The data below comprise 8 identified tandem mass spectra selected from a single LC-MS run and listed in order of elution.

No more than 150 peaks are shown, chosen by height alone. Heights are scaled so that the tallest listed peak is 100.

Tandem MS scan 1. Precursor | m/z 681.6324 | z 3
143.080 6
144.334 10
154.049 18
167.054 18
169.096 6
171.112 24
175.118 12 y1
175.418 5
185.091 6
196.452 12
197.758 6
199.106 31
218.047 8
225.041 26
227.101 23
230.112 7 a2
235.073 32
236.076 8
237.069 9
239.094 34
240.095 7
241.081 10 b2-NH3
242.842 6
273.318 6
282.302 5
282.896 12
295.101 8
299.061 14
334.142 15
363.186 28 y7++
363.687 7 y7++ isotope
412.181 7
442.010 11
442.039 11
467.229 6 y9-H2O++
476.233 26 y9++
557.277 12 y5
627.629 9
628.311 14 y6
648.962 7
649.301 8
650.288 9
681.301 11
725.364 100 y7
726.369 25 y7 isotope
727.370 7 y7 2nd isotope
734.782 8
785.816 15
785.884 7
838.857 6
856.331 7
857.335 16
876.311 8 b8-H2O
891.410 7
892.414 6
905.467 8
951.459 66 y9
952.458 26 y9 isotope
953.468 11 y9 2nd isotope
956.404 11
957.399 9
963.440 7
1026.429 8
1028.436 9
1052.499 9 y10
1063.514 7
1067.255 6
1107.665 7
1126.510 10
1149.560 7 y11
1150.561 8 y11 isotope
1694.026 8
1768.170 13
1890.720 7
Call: QENSC[Carbamidomethyl]STSPTPEPASASHR 90%
Modified residues: carbamidomethylation on C5
Molecular formula: C80H127N27O34S
Intensity explained: 39%
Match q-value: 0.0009

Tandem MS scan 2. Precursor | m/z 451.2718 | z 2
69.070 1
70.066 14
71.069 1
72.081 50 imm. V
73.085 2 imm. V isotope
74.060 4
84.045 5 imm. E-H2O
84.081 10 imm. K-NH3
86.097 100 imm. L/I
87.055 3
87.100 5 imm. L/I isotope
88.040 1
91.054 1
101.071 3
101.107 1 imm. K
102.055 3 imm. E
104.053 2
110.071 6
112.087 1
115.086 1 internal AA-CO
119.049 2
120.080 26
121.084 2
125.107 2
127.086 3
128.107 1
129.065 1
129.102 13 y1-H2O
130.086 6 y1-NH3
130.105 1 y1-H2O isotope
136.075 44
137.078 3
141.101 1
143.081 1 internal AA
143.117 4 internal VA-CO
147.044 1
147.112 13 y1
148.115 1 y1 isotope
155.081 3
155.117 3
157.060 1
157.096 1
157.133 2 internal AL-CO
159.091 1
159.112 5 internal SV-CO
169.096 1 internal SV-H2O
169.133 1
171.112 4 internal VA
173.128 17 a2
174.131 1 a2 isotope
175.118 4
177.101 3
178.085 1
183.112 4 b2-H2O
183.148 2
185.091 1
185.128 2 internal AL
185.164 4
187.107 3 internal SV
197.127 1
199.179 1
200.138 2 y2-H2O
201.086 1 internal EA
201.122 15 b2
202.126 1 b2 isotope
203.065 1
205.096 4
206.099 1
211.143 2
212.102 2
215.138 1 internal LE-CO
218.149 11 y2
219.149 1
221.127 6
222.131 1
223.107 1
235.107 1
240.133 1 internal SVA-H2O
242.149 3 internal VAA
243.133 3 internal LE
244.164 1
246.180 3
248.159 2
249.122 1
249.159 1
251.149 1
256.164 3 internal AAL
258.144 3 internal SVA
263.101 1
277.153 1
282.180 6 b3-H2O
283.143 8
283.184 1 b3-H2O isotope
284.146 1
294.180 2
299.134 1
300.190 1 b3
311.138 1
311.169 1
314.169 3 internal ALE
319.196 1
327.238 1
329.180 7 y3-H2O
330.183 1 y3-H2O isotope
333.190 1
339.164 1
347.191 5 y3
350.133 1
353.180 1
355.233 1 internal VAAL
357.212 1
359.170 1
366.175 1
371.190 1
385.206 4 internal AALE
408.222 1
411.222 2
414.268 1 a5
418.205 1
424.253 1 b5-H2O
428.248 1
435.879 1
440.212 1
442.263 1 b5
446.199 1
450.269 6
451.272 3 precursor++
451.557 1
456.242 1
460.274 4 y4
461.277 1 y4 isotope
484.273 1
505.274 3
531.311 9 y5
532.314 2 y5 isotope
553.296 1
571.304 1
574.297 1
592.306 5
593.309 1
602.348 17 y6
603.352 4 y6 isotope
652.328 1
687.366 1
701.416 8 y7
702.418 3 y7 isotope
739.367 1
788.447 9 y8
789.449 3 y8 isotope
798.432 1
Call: LSVAALEAK 99%
Modified residues: none
Molecular formula: C40H72N10O13
Intensity explained: 63%
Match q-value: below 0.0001

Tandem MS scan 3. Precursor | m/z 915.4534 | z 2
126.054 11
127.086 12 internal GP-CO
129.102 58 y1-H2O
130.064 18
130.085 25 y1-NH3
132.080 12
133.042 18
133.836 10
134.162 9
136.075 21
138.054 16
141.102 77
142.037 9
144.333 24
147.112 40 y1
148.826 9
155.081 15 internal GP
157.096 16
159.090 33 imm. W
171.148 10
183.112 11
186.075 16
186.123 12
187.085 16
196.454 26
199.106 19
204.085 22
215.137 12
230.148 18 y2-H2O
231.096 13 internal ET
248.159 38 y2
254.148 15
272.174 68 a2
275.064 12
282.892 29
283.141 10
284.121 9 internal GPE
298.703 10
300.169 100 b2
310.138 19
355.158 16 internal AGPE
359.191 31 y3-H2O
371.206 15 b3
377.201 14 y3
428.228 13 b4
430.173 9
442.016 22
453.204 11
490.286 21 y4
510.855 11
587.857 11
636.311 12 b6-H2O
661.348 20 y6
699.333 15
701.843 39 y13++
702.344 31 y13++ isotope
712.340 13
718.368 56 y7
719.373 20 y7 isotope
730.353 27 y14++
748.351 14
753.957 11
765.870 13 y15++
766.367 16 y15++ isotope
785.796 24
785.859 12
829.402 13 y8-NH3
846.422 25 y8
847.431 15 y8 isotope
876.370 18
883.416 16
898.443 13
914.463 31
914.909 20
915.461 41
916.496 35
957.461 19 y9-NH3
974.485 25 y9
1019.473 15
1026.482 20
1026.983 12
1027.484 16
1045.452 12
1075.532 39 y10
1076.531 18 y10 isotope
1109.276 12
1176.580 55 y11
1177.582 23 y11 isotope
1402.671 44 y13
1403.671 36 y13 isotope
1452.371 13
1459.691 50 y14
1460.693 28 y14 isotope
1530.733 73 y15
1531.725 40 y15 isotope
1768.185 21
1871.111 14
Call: LWAGPETTQQGGNIETK 99%
Modified residues: none
Molecular formula: C79H124N22O28
Intensity explained: 57%
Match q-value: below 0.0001

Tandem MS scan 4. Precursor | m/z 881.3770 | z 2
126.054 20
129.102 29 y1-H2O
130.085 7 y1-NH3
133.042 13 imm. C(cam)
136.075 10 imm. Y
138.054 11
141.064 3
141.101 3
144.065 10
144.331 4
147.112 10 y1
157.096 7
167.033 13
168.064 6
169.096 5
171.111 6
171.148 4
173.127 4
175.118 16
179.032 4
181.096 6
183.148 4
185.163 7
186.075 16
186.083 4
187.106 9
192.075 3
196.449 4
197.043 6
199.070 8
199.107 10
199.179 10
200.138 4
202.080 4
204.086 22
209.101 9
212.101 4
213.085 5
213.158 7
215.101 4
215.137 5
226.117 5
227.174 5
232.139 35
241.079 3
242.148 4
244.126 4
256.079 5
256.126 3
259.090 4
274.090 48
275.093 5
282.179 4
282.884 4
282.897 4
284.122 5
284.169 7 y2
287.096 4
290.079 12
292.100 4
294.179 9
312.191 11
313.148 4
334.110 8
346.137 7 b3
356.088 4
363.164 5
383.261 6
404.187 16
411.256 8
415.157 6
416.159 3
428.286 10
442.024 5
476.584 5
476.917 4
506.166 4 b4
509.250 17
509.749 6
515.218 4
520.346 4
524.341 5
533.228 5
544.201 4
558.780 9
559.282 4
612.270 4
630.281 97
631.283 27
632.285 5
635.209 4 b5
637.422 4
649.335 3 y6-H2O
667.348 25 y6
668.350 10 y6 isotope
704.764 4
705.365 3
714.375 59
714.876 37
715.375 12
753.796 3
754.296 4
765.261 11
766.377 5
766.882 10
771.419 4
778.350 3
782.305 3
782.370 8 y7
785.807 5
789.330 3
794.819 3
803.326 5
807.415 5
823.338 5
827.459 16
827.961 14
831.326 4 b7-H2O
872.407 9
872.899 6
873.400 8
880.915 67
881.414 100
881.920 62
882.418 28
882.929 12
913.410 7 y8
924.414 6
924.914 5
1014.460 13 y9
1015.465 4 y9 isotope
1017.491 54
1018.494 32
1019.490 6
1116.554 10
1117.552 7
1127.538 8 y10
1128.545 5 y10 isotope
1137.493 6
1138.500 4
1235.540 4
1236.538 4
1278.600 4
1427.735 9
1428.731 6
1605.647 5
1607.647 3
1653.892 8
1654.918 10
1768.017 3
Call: [Gln->pyro-Glu]-QYAC[Carbamidomethyl]ELTMDPNTAHK 90%
Modified residues: cyclisation to pyroglutamate on the N-terminus and carbamidomethylation on C4
Molecular formula: C74H112N20O26S2
Intensity explained: 11%
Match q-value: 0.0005

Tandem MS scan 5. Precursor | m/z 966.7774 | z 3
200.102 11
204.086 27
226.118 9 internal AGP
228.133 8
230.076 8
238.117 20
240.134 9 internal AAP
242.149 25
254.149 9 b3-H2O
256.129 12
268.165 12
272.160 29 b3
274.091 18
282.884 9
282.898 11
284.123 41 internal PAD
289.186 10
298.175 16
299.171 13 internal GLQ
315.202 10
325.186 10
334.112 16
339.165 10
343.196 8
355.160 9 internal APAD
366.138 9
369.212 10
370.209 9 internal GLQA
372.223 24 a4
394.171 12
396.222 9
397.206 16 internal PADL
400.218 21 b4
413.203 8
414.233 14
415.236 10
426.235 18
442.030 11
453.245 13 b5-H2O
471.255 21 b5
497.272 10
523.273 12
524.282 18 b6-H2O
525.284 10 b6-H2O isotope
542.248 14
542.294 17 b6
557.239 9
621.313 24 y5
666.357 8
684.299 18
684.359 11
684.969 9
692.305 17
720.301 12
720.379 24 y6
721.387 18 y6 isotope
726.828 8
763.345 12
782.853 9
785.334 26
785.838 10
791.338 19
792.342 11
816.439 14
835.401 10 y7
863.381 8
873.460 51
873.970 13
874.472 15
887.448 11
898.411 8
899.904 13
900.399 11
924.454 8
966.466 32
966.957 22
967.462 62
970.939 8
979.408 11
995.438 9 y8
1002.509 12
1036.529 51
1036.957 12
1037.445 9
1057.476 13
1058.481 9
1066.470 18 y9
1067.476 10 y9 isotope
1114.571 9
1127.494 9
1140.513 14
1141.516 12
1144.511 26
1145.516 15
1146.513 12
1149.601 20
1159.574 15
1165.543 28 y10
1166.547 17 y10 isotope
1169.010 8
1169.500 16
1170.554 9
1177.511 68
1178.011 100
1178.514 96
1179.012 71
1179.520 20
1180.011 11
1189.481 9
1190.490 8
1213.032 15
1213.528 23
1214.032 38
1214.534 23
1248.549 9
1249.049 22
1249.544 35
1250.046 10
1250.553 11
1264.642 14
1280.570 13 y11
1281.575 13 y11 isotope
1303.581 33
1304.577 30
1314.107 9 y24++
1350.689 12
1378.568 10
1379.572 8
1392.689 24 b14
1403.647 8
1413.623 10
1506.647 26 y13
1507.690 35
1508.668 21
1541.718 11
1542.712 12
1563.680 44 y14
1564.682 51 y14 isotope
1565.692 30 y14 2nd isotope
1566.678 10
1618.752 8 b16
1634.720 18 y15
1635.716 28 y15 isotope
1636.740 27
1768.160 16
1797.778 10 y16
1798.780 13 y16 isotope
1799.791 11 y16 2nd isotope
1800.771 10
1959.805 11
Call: TGLQAAPADLYYAGPEDVAC[Carbamidomethyl]DVC[Carbamidomethyl]TGRK 90%
Modified residues: carbamidomethylation on C20 and carbamidomethylation on C23
Molecular formula: C123H192N34O43S2
Intensity explained: 27%
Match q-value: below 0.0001

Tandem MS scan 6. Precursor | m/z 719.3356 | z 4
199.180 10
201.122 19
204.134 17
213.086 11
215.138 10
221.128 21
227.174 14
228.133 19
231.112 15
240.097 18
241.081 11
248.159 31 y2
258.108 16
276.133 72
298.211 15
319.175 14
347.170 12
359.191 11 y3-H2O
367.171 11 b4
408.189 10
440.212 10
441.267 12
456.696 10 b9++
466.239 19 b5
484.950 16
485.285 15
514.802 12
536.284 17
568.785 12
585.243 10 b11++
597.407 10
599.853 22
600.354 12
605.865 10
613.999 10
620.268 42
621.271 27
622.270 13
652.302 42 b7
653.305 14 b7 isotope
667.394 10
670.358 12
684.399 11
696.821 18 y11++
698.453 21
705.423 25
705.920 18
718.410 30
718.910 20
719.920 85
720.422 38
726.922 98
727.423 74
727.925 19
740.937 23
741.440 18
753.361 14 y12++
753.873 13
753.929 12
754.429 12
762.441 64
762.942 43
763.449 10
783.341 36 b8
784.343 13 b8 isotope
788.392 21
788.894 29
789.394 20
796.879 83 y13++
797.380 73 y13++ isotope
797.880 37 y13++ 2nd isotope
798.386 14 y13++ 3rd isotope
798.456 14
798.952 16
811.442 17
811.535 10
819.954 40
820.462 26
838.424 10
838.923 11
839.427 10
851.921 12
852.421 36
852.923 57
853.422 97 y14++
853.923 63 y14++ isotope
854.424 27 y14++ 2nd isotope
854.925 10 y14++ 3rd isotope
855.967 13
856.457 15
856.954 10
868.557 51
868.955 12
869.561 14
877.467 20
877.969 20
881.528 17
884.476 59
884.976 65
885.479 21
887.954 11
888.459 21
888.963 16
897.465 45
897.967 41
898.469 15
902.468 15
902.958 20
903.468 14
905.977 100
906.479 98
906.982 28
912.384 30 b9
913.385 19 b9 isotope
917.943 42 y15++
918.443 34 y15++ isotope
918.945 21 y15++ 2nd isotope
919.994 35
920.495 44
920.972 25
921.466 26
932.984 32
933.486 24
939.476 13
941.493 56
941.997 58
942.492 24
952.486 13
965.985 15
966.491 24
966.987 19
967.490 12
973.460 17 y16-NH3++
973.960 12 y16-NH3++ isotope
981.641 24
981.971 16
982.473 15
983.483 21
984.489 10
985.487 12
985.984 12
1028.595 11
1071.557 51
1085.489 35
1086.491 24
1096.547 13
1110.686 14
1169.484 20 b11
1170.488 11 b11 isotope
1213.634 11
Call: ATGHVGEMEQEISLLRDDQEQMETK 99%
Modified residues: none
Molecular formula: C117H192N34O46S2
Intensity explained: 22%
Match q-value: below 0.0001

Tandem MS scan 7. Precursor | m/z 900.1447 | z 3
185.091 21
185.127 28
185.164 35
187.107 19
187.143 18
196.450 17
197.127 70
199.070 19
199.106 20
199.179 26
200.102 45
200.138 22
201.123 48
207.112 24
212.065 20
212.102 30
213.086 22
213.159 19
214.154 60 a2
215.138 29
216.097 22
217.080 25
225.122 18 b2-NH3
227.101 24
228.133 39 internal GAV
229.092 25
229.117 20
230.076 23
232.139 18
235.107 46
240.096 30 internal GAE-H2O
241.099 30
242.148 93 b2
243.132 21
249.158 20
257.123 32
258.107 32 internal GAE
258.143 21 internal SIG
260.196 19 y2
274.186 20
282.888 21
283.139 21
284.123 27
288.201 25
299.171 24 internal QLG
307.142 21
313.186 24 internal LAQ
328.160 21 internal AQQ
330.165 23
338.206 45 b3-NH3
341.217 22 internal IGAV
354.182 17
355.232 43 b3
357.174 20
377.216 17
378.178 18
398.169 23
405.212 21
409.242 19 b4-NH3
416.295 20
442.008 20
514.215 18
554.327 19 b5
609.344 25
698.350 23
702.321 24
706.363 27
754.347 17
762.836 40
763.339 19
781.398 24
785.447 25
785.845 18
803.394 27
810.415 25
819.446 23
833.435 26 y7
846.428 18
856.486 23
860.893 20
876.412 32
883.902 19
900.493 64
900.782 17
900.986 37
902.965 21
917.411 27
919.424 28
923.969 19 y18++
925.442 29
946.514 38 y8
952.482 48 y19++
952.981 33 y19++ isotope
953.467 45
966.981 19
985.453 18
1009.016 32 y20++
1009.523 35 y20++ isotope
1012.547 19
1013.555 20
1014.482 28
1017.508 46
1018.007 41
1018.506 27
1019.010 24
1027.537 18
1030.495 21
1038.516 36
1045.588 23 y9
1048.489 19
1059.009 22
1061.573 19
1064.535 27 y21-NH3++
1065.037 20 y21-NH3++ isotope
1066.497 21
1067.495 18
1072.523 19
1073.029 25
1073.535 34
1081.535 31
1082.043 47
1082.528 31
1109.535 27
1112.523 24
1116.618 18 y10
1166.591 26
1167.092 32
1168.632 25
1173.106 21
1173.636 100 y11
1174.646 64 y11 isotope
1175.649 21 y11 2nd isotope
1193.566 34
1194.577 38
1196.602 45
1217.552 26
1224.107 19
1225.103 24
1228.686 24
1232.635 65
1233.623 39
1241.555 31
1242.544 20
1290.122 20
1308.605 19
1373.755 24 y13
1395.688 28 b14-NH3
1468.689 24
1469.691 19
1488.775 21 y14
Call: QLLAQQLGAESADSIGAVLNSKDELK 90%
Modified residues: none
Molecular formula: C115H196N32O42
Intensity explained: 26%
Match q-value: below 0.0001

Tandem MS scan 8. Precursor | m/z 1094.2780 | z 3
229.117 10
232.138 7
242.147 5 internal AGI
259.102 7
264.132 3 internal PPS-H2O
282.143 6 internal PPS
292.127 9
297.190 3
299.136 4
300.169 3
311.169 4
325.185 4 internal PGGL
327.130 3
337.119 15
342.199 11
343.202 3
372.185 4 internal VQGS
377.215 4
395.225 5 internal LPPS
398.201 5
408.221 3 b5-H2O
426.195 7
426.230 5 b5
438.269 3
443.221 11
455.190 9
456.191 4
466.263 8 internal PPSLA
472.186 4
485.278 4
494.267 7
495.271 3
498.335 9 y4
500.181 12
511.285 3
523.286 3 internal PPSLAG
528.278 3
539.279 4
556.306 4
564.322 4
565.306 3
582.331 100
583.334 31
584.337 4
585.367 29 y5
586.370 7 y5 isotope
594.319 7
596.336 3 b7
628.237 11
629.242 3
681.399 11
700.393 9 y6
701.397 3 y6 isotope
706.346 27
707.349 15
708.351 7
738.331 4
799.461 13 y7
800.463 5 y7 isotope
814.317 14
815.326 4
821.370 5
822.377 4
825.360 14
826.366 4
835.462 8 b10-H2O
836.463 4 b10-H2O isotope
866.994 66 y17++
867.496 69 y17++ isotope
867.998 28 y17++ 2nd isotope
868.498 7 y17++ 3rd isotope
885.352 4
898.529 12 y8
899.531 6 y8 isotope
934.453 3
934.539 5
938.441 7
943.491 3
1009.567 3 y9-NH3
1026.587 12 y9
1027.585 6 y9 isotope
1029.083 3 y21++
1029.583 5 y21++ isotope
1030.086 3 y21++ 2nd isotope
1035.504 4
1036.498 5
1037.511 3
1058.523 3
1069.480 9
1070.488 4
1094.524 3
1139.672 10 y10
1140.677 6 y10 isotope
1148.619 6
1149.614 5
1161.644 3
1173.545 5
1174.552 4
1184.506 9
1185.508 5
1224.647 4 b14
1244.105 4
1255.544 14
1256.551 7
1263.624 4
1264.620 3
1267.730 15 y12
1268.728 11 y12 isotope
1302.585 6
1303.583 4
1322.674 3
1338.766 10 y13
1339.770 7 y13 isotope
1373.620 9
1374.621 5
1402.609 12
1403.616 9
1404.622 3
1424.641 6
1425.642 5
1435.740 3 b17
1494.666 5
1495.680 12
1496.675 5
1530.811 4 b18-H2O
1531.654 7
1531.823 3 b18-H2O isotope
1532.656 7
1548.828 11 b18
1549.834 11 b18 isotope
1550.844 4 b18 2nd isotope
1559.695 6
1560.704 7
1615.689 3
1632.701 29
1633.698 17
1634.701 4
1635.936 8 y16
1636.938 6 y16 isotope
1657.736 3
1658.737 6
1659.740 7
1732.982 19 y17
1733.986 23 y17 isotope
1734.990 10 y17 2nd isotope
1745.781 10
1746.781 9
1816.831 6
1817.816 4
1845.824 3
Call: GPTVAGIASVVQGSPGGLPPSLAGALQVVDSPLLR 90%
Modified residues: none
Molecular formula: C146H246N40O45
Intensity explained: 40%
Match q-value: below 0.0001

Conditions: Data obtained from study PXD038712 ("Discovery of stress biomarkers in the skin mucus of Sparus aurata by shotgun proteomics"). Biological source: Sparus aurata. The sample: material: skin mucus; treatment: hypoxia. Digestion: trypsin. The peptides were measured on Q Exactive.